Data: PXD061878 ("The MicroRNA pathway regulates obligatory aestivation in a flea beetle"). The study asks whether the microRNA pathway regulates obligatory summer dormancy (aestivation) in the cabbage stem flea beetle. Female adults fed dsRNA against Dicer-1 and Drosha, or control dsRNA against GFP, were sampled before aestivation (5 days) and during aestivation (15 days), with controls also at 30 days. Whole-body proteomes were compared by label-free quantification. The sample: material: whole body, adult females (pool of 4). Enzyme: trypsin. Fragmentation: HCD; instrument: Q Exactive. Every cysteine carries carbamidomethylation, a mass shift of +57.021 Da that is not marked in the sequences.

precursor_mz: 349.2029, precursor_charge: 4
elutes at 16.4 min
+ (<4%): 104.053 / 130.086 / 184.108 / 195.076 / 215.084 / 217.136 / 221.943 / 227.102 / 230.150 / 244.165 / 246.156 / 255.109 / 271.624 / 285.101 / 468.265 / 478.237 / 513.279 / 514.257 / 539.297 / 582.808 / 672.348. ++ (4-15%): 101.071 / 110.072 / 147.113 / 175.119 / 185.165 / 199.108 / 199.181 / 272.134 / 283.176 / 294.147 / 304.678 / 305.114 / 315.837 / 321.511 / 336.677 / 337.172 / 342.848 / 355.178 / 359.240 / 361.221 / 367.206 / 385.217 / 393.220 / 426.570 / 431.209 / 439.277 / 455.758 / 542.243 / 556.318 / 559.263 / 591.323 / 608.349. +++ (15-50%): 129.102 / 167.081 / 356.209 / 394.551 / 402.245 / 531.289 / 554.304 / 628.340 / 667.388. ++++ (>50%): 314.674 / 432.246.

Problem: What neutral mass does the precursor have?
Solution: 1392.782 Da, which is the difference m/z − 1.00728 multiplied by 4.

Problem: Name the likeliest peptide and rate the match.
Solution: VLDRPGKPENLR
Chance of being right: 0.99

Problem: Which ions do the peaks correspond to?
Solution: 175.12 y1 | 402.25 y3 | 531.29 y4 | 628.34 y5 | 314.67 y5++ | 455.76 y8++ | 356.21 y9+++ | 591.32 y10++ | 394.55 y10+++ | 432.25 y11+++ | 385.22 y3-NH3 | 513.28 y4-H2O | 514.26 y4-NH3 | 582.81 y10-NH3++ | 185.17 a2 | 199.11 PE-CO internal | 227.10 PE internal | 272.13 DR internal | 283.18 PGK internal | 439.28 RPGK internal

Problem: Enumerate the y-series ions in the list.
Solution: y1, y3, y4, y5, y8, y9, y10 and y11.

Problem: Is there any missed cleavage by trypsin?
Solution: None present.

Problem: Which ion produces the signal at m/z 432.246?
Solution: At m/z 432.246: y11+++, corresponding to the last 11 residues (LDRPGKPENLR), charge 3+.

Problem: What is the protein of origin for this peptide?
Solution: non-specific serine/threonine protein kinase (PSYICH_LOCUS4557, A0A9P0CR31), residues 6608 to 6619.